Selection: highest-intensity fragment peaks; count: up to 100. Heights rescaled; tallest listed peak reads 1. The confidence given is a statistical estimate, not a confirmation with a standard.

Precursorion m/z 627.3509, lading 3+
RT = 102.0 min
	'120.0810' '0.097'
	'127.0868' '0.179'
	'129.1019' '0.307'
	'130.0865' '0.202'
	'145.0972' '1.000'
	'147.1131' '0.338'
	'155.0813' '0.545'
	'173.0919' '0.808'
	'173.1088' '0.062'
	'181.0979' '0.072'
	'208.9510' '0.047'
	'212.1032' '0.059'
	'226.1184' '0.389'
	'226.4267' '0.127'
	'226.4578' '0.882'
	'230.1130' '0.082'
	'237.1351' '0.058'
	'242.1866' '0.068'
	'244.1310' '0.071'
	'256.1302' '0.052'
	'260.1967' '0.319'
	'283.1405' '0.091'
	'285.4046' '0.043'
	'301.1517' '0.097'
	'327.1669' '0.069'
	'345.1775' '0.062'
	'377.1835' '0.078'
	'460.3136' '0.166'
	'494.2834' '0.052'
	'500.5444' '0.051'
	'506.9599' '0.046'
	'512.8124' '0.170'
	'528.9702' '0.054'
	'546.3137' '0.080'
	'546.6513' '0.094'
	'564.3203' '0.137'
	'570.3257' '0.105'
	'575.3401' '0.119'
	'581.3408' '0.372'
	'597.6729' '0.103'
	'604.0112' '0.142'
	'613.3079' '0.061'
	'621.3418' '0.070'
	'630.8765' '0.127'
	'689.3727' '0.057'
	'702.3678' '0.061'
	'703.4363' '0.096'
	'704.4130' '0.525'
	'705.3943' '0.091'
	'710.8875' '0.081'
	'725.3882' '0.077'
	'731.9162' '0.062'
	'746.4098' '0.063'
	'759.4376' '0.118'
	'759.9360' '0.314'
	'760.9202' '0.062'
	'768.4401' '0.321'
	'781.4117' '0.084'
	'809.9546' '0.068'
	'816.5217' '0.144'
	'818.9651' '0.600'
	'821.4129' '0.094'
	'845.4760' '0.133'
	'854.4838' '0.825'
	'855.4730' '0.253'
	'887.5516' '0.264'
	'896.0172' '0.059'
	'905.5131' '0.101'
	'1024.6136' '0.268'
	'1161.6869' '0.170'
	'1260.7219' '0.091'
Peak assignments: 147.11 y1 | 260.20 y2 | 460.31 y4 | 575.34 y5 | 703.44 y6 | 816.52 y7 | 887.55 y8 | 1024.61 y9 | 512.81 y9(2+) | 1161.69 y10 | 581.34 y10(2+) | 630.88 y11(2+) | 704.41 y12(2+) | 768.44 y13(2+) | 818.97 y14(2+) | 546.31 y14(3+) | 854.48 y15(2+) | 173.09 b2 | 244.13 b3 | 345.18 b4 | 129.10 y1-H2O | 130.09 y1-NH3 | 242.19 y2-H2O | 759.44 y13-H2O(2+) | 809.95 y14-H2O(2+) | 845.48 y15-H2O(2+) | 155.08 b2-H2O | 226.12 b3-H2O | 327.17 b4-H2O | 145.10 a2 | 621.34 precursor-H2O(3+) | 212.10 int(TQ-H2O) | 230.11 int(TQ) | 237.14 int(VH) | 283.14 int(ATQ-H2O) | 301.15 int(ATQ) | 377.18 int(TQF) | 120.08 Imm-F | 546.65 y14(3+) M+1
Call: ATATQFVHHALKDSILK
Estimated confidence: very high
Calculated mass: 1879.0316 Da | Precursor error: -0.4 ppm | Species: Homo sapiens | Measured neutral mass: 1879.031 Da

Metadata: The biological source of the sample is Homo sapiens. Experimental condition: material: decellularized placental extracellular matrix. Cleavage enzyme: trypsin. Instrument for these spectra: Orbitrap Exploris 480.